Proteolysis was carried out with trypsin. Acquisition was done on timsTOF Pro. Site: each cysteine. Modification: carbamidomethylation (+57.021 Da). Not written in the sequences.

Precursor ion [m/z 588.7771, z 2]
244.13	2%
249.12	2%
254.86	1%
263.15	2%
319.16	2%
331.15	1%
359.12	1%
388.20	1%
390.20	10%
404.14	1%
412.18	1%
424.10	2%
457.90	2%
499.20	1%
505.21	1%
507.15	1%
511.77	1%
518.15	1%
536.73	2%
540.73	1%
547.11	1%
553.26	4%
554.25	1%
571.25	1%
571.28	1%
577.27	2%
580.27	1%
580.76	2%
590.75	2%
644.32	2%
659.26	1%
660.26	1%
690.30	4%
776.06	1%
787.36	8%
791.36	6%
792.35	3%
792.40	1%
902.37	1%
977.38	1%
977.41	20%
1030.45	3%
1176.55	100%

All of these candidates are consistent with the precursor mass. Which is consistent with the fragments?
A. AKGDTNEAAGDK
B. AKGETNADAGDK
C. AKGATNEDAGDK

Option B. A count of matched b and y ions gives 6 for A, 8 for B and 6 for C.

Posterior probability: 99%
Assigned peaks: 244.13 [y2-H2O]; 319.16 [y3]; 359.12 [int(DAGD)]; 390.20 [y4]; 553.26 [y11²⁺]; 580.27 [p-NH3²⁺]; 690.30 [y7]; 787.36 [b8]; 791.36 [y8]; 902.37 [y9-H2O]; 977.41 [y10]; 1030.45 [b11]; 1176.55 [p]